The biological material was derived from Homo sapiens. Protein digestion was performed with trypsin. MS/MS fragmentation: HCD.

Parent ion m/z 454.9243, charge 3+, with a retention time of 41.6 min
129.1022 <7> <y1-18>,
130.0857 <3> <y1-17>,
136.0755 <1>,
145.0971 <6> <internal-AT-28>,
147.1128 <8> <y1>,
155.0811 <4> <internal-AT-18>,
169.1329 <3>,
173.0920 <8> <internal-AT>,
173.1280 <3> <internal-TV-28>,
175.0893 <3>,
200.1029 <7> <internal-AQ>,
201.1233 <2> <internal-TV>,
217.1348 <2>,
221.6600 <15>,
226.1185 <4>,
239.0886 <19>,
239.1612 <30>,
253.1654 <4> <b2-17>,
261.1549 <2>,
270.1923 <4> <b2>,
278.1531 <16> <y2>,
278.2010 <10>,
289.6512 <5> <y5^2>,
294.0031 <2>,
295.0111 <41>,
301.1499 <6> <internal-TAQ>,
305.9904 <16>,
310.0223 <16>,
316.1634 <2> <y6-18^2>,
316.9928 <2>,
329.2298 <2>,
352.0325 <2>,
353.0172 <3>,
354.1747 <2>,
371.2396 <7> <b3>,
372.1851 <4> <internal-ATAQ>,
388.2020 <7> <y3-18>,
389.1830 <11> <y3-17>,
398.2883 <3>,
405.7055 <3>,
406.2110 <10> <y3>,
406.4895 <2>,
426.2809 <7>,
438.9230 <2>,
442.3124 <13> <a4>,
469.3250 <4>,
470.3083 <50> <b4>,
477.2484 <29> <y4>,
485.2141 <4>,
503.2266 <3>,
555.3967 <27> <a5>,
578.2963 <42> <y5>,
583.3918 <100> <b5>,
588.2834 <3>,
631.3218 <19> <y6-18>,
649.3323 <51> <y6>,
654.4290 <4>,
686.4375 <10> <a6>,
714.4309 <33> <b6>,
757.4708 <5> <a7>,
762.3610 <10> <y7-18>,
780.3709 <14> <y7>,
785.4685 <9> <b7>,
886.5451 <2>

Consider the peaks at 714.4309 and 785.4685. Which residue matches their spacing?
The spacing comes out at 71.0376. That corresponds to alanine (A), residue mass 71.0371.

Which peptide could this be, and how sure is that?
  IRTVLMATAQMK, 99%

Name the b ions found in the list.
b2, b3, b4, b5, b6 and b7.

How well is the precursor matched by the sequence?
The calculated value is m/z 454.9247, and the resulting error is -0.9 ppm.